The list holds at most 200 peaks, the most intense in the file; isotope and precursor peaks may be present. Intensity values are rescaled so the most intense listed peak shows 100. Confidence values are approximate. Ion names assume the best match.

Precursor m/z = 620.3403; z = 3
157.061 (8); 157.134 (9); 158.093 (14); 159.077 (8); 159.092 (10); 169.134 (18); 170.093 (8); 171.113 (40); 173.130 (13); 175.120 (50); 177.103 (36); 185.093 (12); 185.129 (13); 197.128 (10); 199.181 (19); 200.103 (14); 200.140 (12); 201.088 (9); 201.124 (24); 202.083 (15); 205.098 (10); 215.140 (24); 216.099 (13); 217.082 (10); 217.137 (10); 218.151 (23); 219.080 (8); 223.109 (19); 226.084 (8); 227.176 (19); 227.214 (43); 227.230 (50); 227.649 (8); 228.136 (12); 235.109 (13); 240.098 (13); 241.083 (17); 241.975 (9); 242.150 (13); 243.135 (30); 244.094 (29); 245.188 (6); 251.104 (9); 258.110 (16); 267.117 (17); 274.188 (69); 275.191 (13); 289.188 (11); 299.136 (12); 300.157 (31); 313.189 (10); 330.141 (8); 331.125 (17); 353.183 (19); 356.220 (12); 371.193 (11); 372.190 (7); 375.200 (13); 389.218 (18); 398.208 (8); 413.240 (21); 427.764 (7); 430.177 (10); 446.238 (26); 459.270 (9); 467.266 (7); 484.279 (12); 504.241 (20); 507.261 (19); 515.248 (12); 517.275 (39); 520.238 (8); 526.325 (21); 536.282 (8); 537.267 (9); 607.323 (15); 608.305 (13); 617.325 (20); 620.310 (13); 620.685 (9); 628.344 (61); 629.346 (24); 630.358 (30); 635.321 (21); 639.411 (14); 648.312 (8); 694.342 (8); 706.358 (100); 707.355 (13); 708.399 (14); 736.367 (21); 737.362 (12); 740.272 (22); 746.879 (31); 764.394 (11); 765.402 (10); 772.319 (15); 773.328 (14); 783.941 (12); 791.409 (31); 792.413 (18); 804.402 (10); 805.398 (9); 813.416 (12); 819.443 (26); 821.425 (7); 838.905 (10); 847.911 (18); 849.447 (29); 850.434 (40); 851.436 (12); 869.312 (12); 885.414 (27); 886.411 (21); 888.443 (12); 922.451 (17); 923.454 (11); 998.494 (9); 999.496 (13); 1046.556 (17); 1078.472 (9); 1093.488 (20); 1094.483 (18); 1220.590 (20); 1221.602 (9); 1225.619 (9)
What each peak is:
| m/z | ion |
|---|---|
| 218.151 | y(2) +AK |
| 289.188 | y(3) +A |
| 507.261 | y(5) +SM |
| 635.321 | y(6) +Q |
| 706.358 | y(7) +A |
| 819.443 | y(8) +I |
| 1220.590 | y(12) |
| 171.113 | b(2) +AV |
| 300.157 | b(3) +E |
| 413.240 | b(4) +L |
| 526.325 | b(5) +L |
| 639.411 | b(6) +L |
| 200.140 | y(2)-H2O |
| 201.124 | y(2)-NH3 |
| 707.355 | y(7) 13C |
| 1221.602 | y(12) 13C |
ID: AVELLLASNEIAQSMAAK - confident
Elemental formula: C80H139N21O27S
Calculated mass: 1857.9870 Da
Precursor error: +6.5 ppm
Cleavages seen: 11 of 17
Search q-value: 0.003
Protein match: 2-amino-3-ketobutyrate coenzyme A ligase, mitochondrial (gcat, Q6NWC4)
Residues: 348-365
Order taken from the database: A1-V2, A7-E10, S14-M15, A17-K18

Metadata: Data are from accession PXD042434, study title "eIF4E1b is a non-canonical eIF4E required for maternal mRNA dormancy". Organism: Danio rerio. Protein digestion was performed with trypsin. Which fragmentation method? HCD.